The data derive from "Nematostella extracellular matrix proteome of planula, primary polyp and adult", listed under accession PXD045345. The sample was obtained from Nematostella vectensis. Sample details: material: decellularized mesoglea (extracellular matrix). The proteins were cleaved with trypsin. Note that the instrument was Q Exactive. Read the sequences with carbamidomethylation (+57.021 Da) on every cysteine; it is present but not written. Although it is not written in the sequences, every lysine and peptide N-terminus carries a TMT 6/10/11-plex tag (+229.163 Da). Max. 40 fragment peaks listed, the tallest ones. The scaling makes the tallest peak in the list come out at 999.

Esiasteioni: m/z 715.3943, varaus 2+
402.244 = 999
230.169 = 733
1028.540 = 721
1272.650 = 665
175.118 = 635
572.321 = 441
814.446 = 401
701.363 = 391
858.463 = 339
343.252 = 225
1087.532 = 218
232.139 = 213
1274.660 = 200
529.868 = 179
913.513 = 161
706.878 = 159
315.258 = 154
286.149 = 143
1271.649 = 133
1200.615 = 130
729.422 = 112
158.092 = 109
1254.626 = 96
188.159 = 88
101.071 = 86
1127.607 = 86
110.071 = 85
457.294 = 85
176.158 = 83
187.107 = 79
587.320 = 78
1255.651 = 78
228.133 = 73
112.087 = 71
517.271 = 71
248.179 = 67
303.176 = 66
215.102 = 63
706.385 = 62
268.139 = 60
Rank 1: LNDELVDVQR
Match probability: 99%
Mods: only the fixed ones
Chemical formula: C58[13C]4H105N16[15N]O21
Theoretical neutral mass: 1428.7775 Da
Bond coverage: 9 of 9
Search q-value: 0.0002
Source protein: Vesicle-trafficking protein SEC22b (NEMVEDRAFT_v1g165401, A7S1V0)
Position in protein: 138-147
Taxon: Nematostella vectensis
Assigned peaks:
402.244 = 999 "y3"
230.169 = 733 "intact tag"
1028.540 = 721 "b7"
1272.650 = 665 "none"
175.118 = 635 "y1"
572.321 = 441 "b3"
814.446 = 401 "b5"
701.363 = 391 "b4"
858.463 = 339 "y7"
343.252 = 225 "b1"
1087.532 = 218 "y9"
232.139 = 213 "none"
1274.660 = 200 "none"
529.868 = 179 "none"
913.513 = 161 "b6"
706.878 = 159 "precursor-NH3 2+"
315.258 = 154 "a1"
286.149 = 143 "y2-NH3"
1271.649 = 133 "none"
1200.615 = 130 "none"
729.422 = 112 "y6"
158.092 = 109 "y1-NH3"
1254.626 = 96 "none"
188.159 = 88 "none"
101.071 = 86 "immonium Q"
1127.607 = 86 "b8"
110.071 = 85 "none"
457.294 = 85 "b2"
176.158 = 83 "none"
187.107 = 79 "internal VD-CO"
587.320 = 78 "none"
1255.651 = 78 "none"
228.133 = 73 "internal VQ"
112.087 = 71 "immonium R-NH3"
517.271 = 71 "y4"
248.179 = 67 "none"
303.176 = 66 "y2"
215.102 = 63 "internal VD"
706.385 = 62 "precursor-H2O 2+"
268.139 = 60 "none"